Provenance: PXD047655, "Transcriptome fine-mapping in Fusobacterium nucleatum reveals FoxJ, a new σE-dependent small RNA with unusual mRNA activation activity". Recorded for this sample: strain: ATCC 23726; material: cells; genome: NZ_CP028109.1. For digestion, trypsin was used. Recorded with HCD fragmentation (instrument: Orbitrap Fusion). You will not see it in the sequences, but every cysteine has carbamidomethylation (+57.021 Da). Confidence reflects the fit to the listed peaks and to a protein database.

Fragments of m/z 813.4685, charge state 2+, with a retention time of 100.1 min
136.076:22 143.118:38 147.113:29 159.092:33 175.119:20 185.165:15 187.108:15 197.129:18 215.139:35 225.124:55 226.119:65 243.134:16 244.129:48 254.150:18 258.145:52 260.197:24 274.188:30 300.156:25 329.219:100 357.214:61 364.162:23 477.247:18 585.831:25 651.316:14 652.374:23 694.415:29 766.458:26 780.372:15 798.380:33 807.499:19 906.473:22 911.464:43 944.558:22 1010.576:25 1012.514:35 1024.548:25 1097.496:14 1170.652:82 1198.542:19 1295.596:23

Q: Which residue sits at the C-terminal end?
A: Lysine, K.

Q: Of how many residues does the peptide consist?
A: Its length is 15 residues.

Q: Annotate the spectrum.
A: 147.113 = y1+, 260.197 = y2+, 694.415 = y6+, 807.499 = y7+, 944.558 = y8+, 1170.652 = y10+, 585.831 = y10++, 187.108 = b2+, 244.129 = b3+, 357.214 = b4+, 226.119 = b3-H2O+, 329.219 = a4+, 258.145 = internal-SGI, 364.162 = internal-PEH, 477.247 = internal-PEHL

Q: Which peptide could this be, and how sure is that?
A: VSGIVPEHLSSFLLK (99%)

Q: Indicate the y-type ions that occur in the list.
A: y1, y2, y6, y7, y8 and y10.